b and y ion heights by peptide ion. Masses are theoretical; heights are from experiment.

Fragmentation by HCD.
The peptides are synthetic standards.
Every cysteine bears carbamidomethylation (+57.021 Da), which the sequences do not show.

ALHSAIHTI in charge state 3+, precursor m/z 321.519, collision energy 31
132.102|210 = y1
233.150|370 = y2
321.184|160 = y6 2+
322.187|450 = b3
370.208|280 = y3
389.714|180 = y7 2+
409.219|999 = b4
480.257|130 = b5
593.341|80 = b6
641.362|220 = y6

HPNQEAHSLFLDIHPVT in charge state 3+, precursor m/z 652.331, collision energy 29
110.071|999 = immonium H
120.066|20 = y1
219.134|30 = y2
235.119|270 = b2
316.187|579 = y3
339.154|20 = b6 2+
407.683|250 = b7 2+
451.199|330 = b8 2+
453.246|90 = y4
477.220|10 = b4
507.741|140 = b9 2+
566.330|120 = y5
581.275|140 = b10 2+
606.263|50 = b5
637.817|40 = b11 2+
639.846|20 = y11 2+
675.364|20 = y12 2+
677.300|190 = b6
681.357|50 = y6
695.331|519 = b12 2+
751.873|180 = b13 2+
794.441|70 = y7
814.359|30 = b7
820.402|80 = b14 2+
860.936|30 = y15 2+
909.463|90 = y16 2+
941.509|100 = y8
1014.475|10 = b9
1054.593|40 = y9
1141.625|60 = y10
1389.655|20 = b12
1502.739|60 = b13

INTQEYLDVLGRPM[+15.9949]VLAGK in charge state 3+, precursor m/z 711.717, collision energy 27
147.113|40 = y1
204.134|90 = y2
228.134|519 = b2
275.171|90 = y3
329.182|140 = b3
388.255|20 = y4
457.241|30 = b4
472.771|60 = y9 2+
529.313|70 = y10 2+
578.847|140 = y11 2+
586.283|40 = b5
636.361|290 = y12 2+
692.903|300 = y13 2+
731.412|40 = y7
749.346|10 = b6
774.434|579 = y14 2+
838.956|809 = y15 2+
902.985|380 = y16 2+
944.535|140 = y9
953.509|999 = y17 2+
994.019|30 = b18 2+
1010.530|340 = y18 2+
1057.619|40 = y10
1076.526|10 = b9
1156.687|30 = y11
1271.714|30 = y12

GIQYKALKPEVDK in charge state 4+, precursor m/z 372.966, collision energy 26
147.113|333 = y1
171.113|166 = b2
262.140|100 = y2
294.155|733 = y5 2+
299.171|33 = b3
343.210|67 = y9 3+
361.208|133 = y3
397.564|200 = y10 3+
414.745|67 = y7 2+
440.250|599 = y11 3+
450.263|333 = y8 2+
477.945|133 = y12 3+
490.251|100 = y4
514.311|200 = y9 2+
587.304|999 = y5
595.843|133 = y10 2+
715.398|100 = y6

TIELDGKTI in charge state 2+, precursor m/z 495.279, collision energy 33
215.139|330 = b2
344.182|40 = b3
361.245|50 = y3
418.266|250 = y4
533.293|190 = y5
629.314|10 = b6
646.377|280 = y6
757.409|240 = b7
775.420|999 = y7
888.504|40 = y8

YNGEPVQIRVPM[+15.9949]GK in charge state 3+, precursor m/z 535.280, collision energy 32
147.113|50 = y1
204.134|60 = y2
278.114|170 = b2
335.135|60 = b3
448.222|100 = y4
472.771|60 = y8 2+
522.305|50 = y9 2+
547.291|30 = y5
570.832|999 = y10 2+
635.353|20 = y11 2+
663.864|220 = y12 2+
703.392|100 = y6
720.885|110 = y13 2+
816.476|80 = y7
944.535|150 = y8
1043.603|50 = y9
1140.656|100 = y10